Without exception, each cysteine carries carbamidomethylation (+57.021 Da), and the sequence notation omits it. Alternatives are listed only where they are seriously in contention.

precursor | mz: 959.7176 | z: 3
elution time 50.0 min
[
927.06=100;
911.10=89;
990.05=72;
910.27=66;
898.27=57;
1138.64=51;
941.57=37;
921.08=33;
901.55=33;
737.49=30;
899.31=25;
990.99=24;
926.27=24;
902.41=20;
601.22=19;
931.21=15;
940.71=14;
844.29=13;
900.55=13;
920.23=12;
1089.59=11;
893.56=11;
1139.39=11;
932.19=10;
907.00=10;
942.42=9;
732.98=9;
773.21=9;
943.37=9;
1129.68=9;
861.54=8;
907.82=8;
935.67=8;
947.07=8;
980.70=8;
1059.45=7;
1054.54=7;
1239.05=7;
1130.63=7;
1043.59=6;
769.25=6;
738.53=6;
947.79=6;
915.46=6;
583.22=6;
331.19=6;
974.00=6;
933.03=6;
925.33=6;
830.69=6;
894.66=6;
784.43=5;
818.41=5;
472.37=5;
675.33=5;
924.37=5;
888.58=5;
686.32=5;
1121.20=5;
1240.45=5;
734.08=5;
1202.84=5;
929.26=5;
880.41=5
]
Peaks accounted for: b6-H2O = 583.22; b6 = 601.22; y7-H3PO4 = 675.33; b8 = 769.25; y7 = 773.21; y8 = 844.29; b9 or y18^2+ = 898.27; b20-H3PO4^2+ = 924.37; prec-H3PO4^3+ = 927.06; y9 = 931.21; y9 iso1 = 932.19; y19^2+ = 941.57; y20^2+ = 990.05; y11 = 1059.45; y23-H3PO4^2+ or y22^2+ = 1089.59; y23^2+ = 1138.64; b24^2+ = 1139.39; y24^2+ = 1202.84
Assignment: EAAEAEPAEPSS(ph)PAAEAEGASASSTSS(ph)PK picked at isotope +1 (doubtful) or EAAEAEPAEPSS(ph)PAAEAEGASASSTS(ph)SPK picked at isotope +1 (doubtful) or EAAEAEPAEPSS(ph)PAAEAEGASASS(ph)TSSPK picked at isotope +1 (doubtful) or EAAEAEPAEPS(ph)SPAAEAEGASASSTSS(ph)PK picked at isotope +1 (doubtful)
Precursor neutral mass: 2876.131 Da (M+1 peak)

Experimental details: organism=Mus musculus. Sample details: material: hippocampus; time: 9 months of age; extract: TiO2-enriched phosphopeptides. The protease here was trypsin. Mass spectrometer: LTQ Orbitrap Elite. Fragmentation method: CID. Fragment tolerance: 0.5 m/z.